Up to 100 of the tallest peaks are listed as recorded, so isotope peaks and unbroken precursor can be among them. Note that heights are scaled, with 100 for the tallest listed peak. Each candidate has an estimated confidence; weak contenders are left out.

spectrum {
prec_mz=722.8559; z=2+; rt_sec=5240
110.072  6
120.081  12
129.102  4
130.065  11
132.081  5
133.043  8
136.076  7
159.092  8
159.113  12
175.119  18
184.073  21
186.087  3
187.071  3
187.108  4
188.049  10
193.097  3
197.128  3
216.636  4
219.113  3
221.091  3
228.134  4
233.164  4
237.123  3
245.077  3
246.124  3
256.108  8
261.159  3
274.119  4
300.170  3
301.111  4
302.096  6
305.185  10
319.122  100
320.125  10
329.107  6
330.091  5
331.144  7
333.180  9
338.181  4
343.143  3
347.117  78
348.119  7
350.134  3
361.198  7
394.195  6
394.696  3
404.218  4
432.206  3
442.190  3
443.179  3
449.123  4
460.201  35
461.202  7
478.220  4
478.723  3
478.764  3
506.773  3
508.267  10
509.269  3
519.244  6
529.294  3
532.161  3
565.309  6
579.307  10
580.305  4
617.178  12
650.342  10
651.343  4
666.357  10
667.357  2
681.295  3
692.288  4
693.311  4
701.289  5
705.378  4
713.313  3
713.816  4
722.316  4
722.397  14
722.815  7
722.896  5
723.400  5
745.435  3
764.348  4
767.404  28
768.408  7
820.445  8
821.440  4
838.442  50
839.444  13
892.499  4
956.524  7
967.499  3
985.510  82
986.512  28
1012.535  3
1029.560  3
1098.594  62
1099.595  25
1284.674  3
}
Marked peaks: y1 at 175.12; y2 at 338.18; y4 at 565.31; y5 at 666.36; y6 at 767.40; y7 at 838.44; y8 at 985.51; y9 at 1098.59; y10 at 1284.67; b2 at 347.12; b3 at 460.20; y8-H2O at 967.50; b2-H2O at 329.11; b3-H2O at 442.19; a1 at 133.04; a2 at 319.12; a3 at 432.21; int(FA) at 219.11; int(NL) at 228.13; int(LF-CO) at 233.16; int(LF) at 261.16; int(WL) at 300.17; imm(F) at 120.08; imm(Y) at 136.08; imm(W) at 159.09; a2 13C at 320.13; b2 13C at 348.12; b3 13C at 461.20; y5 13C at 667.36; y6 13C at 768.41; y7 13C at 839.44; y8 13C at 986.51; y9 13C at 1099.60
ID: C(+57.02)WLFATTNLYR
Estimated confidence: near certain
Modified residues: carbamidomethylation on C1; Elemental formula: C67H97N17O17S; Intensity explained: 64%; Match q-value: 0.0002; Organism: Phaffia rhodozyma; Neutral mass: 1443.697 Da; Order not shown by the fragments: N8-L9

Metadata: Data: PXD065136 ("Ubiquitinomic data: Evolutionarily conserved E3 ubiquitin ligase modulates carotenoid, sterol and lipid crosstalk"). Source organism: Phaffia rhodozyma. Cleavage enzyme: trypsin. Instrument used: Q Exactive HF-X. Fragmentation used: HCD.